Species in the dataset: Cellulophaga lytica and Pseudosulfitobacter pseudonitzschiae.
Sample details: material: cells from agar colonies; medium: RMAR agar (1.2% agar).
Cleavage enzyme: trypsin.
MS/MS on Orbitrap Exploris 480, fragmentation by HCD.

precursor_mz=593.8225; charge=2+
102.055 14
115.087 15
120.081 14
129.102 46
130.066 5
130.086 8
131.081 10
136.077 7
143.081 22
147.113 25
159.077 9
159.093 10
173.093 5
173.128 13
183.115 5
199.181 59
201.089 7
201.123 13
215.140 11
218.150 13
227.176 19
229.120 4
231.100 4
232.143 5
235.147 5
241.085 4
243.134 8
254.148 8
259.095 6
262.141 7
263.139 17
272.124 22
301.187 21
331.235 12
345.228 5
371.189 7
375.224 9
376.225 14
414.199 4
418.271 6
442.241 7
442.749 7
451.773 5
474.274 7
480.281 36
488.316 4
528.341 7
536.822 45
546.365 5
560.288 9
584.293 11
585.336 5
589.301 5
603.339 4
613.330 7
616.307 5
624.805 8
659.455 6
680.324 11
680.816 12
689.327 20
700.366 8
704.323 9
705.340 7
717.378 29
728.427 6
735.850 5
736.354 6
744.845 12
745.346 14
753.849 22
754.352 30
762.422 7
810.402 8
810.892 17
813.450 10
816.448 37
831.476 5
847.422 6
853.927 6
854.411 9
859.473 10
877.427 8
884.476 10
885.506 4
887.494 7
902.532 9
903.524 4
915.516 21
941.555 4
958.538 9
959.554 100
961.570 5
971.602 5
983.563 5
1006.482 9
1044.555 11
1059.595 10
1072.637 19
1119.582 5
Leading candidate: AAEVVNDIVEK
Estimated probability: 99%
Lower-ranked matches: nothing close
Mods: none; Calculated monoisotopic mass: 1185.6241 Da; Backbone bonds with an ion: 7 of 10; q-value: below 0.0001; Source protein: Shikimate kinase (aroK, F0RIB3)
Peaks accounted for: 102.055 is imm E; 115.087 is a2; 129.102 is y1-H2O; 130.086 is y1-NH3; 143.081 is b2; 147.113 is y1; 272.124 is b3; 371.189 is b4; 375.224 is y3; 603.339 is y5; 717.378 is y6; 816.448 is y7; 915.516 is y8; 1044.555 is y9
Further peaks fit a co-eluting peptide: KTVMSIGGLPGK (2+, m/z 594.35): 301.187 is y3; 728.427 is y8; 859.473 is y9; 958.538 is y10; 1059.595 is y11